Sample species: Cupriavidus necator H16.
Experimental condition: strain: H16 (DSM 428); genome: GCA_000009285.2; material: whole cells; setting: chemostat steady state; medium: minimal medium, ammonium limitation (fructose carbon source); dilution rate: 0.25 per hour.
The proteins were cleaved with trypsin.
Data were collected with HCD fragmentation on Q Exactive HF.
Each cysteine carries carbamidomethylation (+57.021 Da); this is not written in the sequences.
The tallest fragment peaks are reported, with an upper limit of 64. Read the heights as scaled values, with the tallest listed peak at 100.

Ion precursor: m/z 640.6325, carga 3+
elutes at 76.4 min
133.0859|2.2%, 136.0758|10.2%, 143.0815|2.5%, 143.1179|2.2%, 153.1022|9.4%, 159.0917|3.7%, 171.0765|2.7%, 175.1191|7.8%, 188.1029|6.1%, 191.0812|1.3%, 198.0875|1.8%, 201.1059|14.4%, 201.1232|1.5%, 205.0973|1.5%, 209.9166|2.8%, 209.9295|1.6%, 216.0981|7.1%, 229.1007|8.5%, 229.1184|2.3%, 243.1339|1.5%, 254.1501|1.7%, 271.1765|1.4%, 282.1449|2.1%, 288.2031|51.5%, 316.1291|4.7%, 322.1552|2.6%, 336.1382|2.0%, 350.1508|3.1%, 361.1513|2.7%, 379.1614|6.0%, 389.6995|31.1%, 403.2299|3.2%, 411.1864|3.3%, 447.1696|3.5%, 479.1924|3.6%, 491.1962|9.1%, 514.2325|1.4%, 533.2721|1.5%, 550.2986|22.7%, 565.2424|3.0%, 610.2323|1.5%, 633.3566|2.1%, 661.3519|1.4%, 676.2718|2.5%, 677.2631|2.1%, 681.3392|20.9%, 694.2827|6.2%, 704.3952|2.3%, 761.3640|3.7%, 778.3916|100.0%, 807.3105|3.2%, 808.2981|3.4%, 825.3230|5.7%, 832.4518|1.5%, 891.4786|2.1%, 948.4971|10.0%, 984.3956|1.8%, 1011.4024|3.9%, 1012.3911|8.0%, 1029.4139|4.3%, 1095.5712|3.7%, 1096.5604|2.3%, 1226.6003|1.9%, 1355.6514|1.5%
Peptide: NTYWEMFGLPMFDLR (very strong, 99%)
Mods: none
Elemental formula: C90H126N20O23S2
Neutral mass: 1918.876 Da
Stretches of unproven order: N1-T2
Marked peaks:
133.0859|2.2% = n/a, 136.0758|10.2% = immonium Y, 143.0815|2.5% = n/a, 143.1179|2.2% = n/a, 153.1022|9.4% = n/a, 159.0917|3.7% = immonium W, 171.0765|2.7% = n/a, 175.1191|7.8% = y1, 188.1029|6.1% = a2, 191.0812|1.3% = n/a, 198.0875|1.8% = b2-H2O, 201.1059|14.4% = internal-PM-CO, 201.1232|1.5% = internal-DL-CO, 205.0973|1.5% = internal-FG, 209.9166|2.8% = n/a, 209.9295|1.6% = n/a, 216.0981|7.1% = b2, 229.1007|8.5% = internal-PM, 229.1184|2.3% = internal-DL, 243.1339|1.5% = n/a, 254.1501|1.7% = n/a, 271.1765|1.4% = y2-NH3, 282.1449|2.1% = n/a, 288.2031|51.5% = y2, 316.1291|4.7% = internal-WE, 322.1552|2.6% = internal-YW-CO, 336.1382|2.0% = internal-MFG, 350.1508|3.1% = internal-YW, 361.1513|2.7% = b3-H2O, 379.1614|6.0% = b3, 389.6995|31.1% = y6++, 403.2299|3.2% = y3, 411.1864|3.3% = n/a, 447.1696|3.5% = internal-WEM, 479.1924|3.6% = internal-YWE, 491.1962|9.1% = internal-PMFD, 514.2325|1.4% = n/a, 533.2721|1.5% = y4-NH3, 550.2986|22.7% = y4, 565.2424|3.0% = b4, 610.2323|1.5% = internal-YWEM, 633.3566|2.1% = n/a, 661.3519|1.4% = n/a, 676.2718|2.5% = b5-H2O, 677.2631|2.1% = b5-NH3, 681.3392|20.9% = y5, 694.2827|6.2% = b5, 704.3952|2.3% = n/a, 761.3640|3.7% = y6-NH3, 778.3916|100.0% = y6, 807.3105|3.2% = b6-H2O, 808.2981|3.4% = b6-NH3, 825.3230|5.7% = b6, 832.4518|1.5% = n/a, 891.4786|2.1% = y7, 948.4971|10.0% = y8, 984.3956|1.8% = n/a, 1011.4024|3.9% = b8-H2O, 1012.3911|8.0% = b8-NH3, 1029.4139|4.3% = b8, 1095.5712|3.7% = y9, 1096.5604|2.3% = n/a, 1226.6003|1.9% = y10, 1355.6514|1.5% = y11